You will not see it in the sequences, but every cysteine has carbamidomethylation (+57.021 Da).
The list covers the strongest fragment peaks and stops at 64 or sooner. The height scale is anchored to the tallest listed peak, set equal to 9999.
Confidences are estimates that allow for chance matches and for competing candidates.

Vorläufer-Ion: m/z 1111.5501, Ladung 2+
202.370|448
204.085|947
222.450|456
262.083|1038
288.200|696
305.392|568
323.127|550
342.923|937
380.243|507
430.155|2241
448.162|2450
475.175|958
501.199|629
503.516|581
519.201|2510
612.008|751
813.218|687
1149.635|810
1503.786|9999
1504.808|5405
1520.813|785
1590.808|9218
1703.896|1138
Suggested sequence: CTWAISPEQTSGNIIFEIR
Certainty: probable
Modified residues: only the fixed ones | Elemental formula: C98H152N26O31S | Error: +0.9 ppm | Intensity explained: 69% | Backbone bonds with an ion: 7 of 18 | Protein's organism: Mytilus edulis | Residues the ladder does not order: C1-T2, P7-Q9, T10-E17, I18-R19
Explained peaks:
202.370|448 <unassigned>
204.085|947 <unassigned>
222.450|456 <unassigned>
262.083|1038 <b2>
288.200|696 <y2>
305.392|568 <unassigned>
323.127|550 <unassigned>
342.923|937 <unassigned>
380.243|507 <unassigned>
430.155|2241 <b3-H2O>
448.162|2450 <b3>
475.175|958 <unassigned>
501.199|629 <b4-H2O>
503.516|581 <unassigned>
519.201|2510 <b4>
612.008|751 <unassigned>
813.218|687 <unassigned>
1149.635|810 <y10>
1503.786|9999 <y13>
1504.808|5405 <unassigned>
1520.813|785 <unassigned>
1590.808|9218 <y14>
1703.896|1138 <y15>

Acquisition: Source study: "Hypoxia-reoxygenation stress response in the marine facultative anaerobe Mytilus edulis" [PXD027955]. Material from Mytilus edulis was analysed. Experimental condition: material: digestive gland mitochondria; extract: phosphoprotein enrichment; treatment: hypoxia-reoxygenation (10 min anoxia, 15 min reoxygenation). Digestion: trypsin. Spectrometer: Q Exactive.